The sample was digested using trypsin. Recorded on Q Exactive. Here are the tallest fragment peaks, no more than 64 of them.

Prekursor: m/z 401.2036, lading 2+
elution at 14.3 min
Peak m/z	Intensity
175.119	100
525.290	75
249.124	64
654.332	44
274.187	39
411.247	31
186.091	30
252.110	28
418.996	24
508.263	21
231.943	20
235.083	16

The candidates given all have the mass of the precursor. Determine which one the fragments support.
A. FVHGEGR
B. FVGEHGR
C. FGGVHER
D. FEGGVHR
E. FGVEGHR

D, sequence FEGGVHR. Matched b and y ions per candidate: 2 for A, 2 for B, 2 for C, 4 for D and 2 for E.

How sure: 99%
Annotation:
mz,ion
175.119,y1
411.247,y3
525.290,y5
654.332,y6
508.263,y5-NH3
249.124,a2